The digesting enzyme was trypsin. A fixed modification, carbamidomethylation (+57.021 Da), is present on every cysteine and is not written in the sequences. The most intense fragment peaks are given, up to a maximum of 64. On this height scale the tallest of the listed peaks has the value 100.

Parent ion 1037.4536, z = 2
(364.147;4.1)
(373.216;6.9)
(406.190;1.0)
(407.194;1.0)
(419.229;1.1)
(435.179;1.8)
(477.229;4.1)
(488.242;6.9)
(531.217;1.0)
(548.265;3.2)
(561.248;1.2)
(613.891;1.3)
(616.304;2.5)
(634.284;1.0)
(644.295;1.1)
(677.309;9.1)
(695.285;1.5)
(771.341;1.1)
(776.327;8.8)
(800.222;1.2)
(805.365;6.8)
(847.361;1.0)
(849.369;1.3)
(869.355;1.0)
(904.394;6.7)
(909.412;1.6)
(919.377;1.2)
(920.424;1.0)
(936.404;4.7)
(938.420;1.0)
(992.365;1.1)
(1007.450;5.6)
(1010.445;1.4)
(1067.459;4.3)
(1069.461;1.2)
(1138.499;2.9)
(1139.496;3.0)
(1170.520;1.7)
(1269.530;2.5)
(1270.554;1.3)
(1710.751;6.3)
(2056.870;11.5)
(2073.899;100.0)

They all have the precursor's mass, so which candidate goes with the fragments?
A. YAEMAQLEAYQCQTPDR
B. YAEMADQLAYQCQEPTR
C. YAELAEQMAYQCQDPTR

Final answer: C, YAELAEQMAYQCQDPTR. Matching b and y ions: 12 for A, 3 for B and 17 for C.

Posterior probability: 99%
Peak labels: 373.216 is y3 | 488.242 is y4 | 616.304 is y5 | 776.327 is y6 | 904.394 is y7 | 1067.459 is y8 | 1138.499 is y9 | 1269.530 is y10 | 1710.751 is y14 | 364.147 is b3 | 477.229 is b4 | 548.265 is b5 | 677.309 is b6 | 805.365 is b7 | 936.404 is b8 | 1007.450 is b9 | 1170.520 is b10 | 847.361 is y14-NH3^2 | 919.377 is b8-NH3 | 1139.496 is y9 M+1